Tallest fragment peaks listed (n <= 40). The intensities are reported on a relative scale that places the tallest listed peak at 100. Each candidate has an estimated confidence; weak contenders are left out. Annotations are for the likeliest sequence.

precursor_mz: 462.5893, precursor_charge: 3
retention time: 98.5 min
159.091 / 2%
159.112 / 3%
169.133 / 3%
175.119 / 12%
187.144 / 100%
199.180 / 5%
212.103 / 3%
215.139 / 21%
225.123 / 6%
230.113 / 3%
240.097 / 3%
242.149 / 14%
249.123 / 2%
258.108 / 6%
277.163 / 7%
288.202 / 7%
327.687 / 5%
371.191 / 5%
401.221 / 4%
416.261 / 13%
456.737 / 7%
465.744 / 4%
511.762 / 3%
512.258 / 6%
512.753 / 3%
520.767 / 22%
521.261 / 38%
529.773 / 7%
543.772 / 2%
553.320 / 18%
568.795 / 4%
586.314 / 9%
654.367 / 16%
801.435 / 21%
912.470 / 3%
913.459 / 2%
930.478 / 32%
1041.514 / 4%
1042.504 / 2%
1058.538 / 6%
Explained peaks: 175.119 [y_1], 288.202 [y_2], 416.261 [y_3], 553.320 [y_4], 277.163 [y_4^2], 654.367 [y_5], 327.687 [y_5^2], 801.435 [y_6], 401.221 [y_6^2], 930.478 [y_7], 465.744 [y_7^2], 1058.538 [y_8], 529.773 [y_8^2], 586.314 [y_9^2], 215.139 [b_2], 912.470 [y_7-H2O], 913.459 [y_7-NH3], 456.737 [y_7-H2O^2], 1041.514 [y_8-NH3], 520.767 [y_8-H2O^2], 521.261 [y_8-NH3^2], 187.144 [a_2], 230.113 [int(QE-CO)], 240.097 [int(QE-H2O)], 242.149 [int(IQ)], 249.123 [int(FT)], 258.108 [int(QE)], 371.191 [int(IQE)]
Top candidate: TLIQEFTHQIR (0.99)
Modified residues: none | Molecular formula: C62H100N18O18 | Mass error: -0.2 ppm | Intensity explained: 90% | Protein: Soluble pyridine nucleotide transhydrogenase (sthA, Q5LLU3) | Residues: 218-228 | Organism: Ruegeria pomeroyi | Neutral mass: 1384.746 Da | Order not shown by the fragments: T1-L2

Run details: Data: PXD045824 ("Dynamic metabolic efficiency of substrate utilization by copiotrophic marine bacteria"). Species in the dataset: Alteromonas macleodii and Ruegeria pomeroyi DSS-3. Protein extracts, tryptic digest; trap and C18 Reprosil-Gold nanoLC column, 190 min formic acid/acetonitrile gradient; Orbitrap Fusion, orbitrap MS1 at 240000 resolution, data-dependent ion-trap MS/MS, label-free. The sample: strain: DSS-3; material: cells; medium: acetate. The proteins were cleaved with trypsin. The peptides were measured on Orbitrap Fusion.